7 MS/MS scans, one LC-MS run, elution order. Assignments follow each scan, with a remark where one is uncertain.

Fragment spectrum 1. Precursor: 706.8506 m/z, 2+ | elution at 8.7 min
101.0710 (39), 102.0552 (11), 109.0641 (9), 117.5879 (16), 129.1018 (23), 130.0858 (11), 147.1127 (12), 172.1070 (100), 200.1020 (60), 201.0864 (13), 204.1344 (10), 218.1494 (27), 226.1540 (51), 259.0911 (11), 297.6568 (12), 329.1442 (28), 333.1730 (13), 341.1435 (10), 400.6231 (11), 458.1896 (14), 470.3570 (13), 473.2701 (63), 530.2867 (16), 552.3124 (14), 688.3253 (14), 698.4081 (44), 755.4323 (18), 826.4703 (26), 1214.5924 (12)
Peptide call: [Carbamidomethyl]-AAEEEGAPKPASAK
Estimated confidence: more likely than not
Ion assignments:
ion	m/z
a1	101.0710
imm. E	102.0552
y1-H2O	129.1018
y1-NH3	130.0858
y1	147.1127
a2	172.1070
b2	200.1020
AE internal	201.0864
y2	218.1494
PK internal	226.1540
EE internal	259.0911
b3	329.1442
b4	458.1896
y5	473.2701
PKPASA internal	552.3124
y7	698.4081
y9	826.4703

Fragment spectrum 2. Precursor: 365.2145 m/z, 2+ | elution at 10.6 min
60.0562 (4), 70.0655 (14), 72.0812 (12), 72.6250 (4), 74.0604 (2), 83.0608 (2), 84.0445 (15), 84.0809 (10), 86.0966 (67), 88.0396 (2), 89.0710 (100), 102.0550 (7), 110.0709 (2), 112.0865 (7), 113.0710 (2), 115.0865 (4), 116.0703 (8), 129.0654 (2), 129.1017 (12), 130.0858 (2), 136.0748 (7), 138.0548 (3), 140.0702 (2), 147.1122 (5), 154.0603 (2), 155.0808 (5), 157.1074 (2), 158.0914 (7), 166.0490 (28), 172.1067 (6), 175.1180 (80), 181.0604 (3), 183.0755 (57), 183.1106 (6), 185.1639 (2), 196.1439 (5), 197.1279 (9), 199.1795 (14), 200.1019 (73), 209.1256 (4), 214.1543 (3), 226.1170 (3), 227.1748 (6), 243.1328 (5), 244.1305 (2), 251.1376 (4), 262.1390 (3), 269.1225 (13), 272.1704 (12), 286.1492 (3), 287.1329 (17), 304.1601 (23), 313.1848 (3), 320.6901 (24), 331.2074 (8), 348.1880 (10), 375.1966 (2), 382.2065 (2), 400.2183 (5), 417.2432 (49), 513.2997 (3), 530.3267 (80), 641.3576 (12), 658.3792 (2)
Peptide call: unidentified

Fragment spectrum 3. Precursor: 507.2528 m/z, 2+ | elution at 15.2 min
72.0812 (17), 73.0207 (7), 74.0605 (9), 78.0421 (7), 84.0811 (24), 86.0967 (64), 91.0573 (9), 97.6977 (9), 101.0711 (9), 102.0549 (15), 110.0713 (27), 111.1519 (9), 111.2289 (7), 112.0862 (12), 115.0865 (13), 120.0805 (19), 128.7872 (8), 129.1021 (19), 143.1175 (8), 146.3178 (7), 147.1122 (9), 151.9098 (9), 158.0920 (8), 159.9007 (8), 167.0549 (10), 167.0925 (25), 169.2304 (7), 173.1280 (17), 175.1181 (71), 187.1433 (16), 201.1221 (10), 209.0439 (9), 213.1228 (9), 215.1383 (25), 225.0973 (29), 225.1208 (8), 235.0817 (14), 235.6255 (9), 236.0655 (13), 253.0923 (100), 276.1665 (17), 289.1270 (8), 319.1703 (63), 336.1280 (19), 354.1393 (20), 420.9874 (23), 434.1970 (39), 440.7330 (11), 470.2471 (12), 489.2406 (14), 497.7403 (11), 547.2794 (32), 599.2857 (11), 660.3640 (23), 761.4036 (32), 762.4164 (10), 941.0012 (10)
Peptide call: DHTIIN[Deamidated]GSR
Estimated confidence: almost certain
Precursor mass error: -2.7 ppm
Ion assignments:
ion	m/z
imm. T	74.0605
imm. L/I	86.0967
imm. H	110.0713
imm. R-NH3	112.0862
y1-NH3	158.0920
y1	175.1181
TI-CO internal	187.1433
TI internal	215.1383
a2	225.0973
b2-H2O	235.0817
b2	253.0923
y3	319.1703
b3-H2O	336.1280
b3	354.1393
y4	434.1970
y8-H2O(2+)	440.7330
y5	547.2794
y6	660.3640
y7	761.4036

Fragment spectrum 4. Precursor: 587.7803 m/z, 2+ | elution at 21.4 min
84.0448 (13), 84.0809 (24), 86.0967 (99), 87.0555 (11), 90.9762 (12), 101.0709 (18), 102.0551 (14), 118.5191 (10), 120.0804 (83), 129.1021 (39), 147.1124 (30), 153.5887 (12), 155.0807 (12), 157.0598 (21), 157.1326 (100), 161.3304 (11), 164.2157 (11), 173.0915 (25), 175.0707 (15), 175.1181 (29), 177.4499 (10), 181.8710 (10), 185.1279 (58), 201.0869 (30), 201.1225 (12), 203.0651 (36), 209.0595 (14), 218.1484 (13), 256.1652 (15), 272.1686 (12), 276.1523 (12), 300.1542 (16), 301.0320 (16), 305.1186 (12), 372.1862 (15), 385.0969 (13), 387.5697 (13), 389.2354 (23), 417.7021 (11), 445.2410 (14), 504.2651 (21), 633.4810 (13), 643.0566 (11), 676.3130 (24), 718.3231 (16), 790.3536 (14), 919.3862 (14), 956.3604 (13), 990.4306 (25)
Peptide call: ALAENGN[Deamidated]DIEK
Estimated confidence: highly likely
Also possible: ALAEN[Deamidated]GNDIEK (less likely)
Localization is not certain.
Precursor mass error: -4.5 ppm
Ion assignments under the best match:
ion	m/z
imm. E-H2O	84.0448
imm. K-NH3	84.0809
imm. L/I	86.0967
imm. N	87.0555
imm. E	102.0551
y1-H2O	129.1021
y1	147.1124
a2	157.1326
b2	185.1279
b3	256.1652
y2	276.1523
y3	389.2354
y4	504.2651
y6	676.3130
y7	790.3536
y8	919.3862
y9	990.4306

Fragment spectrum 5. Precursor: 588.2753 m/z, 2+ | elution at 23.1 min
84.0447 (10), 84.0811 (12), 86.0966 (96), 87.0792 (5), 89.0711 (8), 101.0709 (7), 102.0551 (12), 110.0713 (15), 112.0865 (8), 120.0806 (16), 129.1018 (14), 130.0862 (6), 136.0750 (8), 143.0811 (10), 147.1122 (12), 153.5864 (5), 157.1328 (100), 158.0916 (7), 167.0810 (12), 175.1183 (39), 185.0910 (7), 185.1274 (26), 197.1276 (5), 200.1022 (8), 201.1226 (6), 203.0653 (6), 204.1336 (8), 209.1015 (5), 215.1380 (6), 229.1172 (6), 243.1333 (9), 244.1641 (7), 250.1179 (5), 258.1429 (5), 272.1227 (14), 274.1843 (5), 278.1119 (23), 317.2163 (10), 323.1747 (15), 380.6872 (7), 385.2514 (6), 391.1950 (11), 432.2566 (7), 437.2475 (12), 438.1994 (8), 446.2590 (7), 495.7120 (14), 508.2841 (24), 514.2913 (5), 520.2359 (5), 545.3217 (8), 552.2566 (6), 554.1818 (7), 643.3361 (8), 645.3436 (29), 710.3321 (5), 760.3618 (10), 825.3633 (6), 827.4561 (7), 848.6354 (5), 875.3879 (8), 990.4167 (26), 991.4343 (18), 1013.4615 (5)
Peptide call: ALDDDHAYVR as its M+1 isotope
Estimated confidence: almost certain
Ion assignments:
ion	m/z
imm. L/I	86.0966
imm. H	110.0713
imm. R-NH3	112.0865
imm. Y	136.0750
a2	157.1328
y1-NH3	158.0916
y1	175.1183
b2	185.1274
LD-CO internal	201.1226
HA internal	209.1015
LD internal	229.1172
y2	274.1843
y5(2+)	323.1747
y6(2+)	380.6872
y3	437.2475
y7(2+)	438.1994
y8(2+)	495.7120
y4	508.2841
y9(2+)	552.2566
y5	645.3436
y6	760.3618
y7	875.3879
y8	990.4167

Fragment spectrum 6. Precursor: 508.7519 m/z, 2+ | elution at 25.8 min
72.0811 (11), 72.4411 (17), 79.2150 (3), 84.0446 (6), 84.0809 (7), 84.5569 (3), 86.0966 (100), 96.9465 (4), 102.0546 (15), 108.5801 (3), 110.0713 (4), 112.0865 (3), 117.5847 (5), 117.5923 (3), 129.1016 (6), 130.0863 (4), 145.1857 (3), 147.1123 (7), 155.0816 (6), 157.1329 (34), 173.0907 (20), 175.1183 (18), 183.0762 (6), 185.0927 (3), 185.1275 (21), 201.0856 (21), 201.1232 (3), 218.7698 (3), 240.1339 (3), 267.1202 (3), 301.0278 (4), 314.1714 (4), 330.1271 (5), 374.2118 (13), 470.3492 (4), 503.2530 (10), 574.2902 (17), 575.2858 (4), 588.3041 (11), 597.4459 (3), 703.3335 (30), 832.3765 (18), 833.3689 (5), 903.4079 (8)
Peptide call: LAEEAEAQR
Estimated confidence: almost certain
Precursor mass error: -4.1 ppm; Termini: one end was not made by the enzyme
Ion assignments:
ion	m/z
imm. E-H2O	84.0446
imm. L/I	86.0966
imm. E	102.0546
imm. R-NH3	112.0865
a2	157.1329
AE-CO internal	173.0907
y1	175.1183
AE-H2O internal	183.0762
b2	185.1275
AE internal	201.0856
b3	314.1714
AEE internal	330.1271
y3	374.2118
y4	503.2530
y5	574.2902
y6	703.3335
y7	832.3765
y8	903.4079

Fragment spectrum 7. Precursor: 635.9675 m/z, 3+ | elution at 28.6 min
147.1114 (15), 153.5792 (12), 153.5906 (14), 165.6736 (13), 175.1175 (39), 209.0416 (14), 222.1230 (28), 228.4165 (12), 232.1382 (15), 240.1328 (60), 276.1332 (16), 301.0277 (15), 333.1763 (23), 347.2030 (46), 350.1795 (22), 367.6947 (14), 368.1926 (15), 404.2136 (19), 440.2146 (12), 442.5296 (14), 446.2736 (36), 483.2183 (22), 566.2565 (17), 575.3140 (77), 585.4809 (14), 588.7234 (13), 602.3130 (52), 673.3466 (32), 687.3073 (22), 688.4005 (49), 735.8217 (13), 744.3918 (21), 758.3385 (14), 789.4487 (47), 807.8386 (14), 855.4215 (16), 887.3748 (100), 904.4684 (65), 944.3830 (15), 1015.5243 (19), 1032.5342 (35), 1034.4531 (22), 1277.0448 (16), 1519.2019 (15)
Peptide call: [Carbamidomethyl]-SQREEAEFQAAPTAGEK
Estimated confidence: less likely
Also possible: SQREE[Carbamidomethyl]AEFQAAPTAGEK (less likely); SQRE[Carbamidomethyl]EAEFQAAPTAGEK (less likely)
Localization is not certain.
Ion assignments under the best match:
ion	m/z
y1	147.1114
AAP internal	240.1328
y3	333.1763
QAAP internal	368.1926
y4	404.2136
y6	602.3130
y7	673.3466
b5	687.3073
y8	744.3918
b6	758.3385
y9-NH3	855.4215
b7	887.3748
b8	1034.4531

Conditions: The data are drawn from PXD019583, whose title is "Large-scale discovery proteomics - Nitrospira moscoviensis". Sample species: Nitrospira moscoviensis. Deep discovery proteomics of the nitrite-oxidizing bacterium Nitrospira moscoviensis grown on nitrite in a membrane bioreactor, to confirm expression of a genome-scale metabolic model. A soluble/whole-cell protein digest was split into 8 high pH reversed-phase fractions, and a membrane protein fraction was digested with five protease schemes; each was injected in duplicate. Sample conditions: run type: fraction series; strain: M-1; genome: NZ_CP011801.1; material: cells; medium: NOB mineral salts medium with nitrite; setting: membrane bioreactor, steady state; extract: soluble protein fraction, high pH reversed-phase fractionated; fraction: high pH fraction 1. Enzymatic digestion was performed using trypsin. Measurements were performed with Q Exactive as the instrument.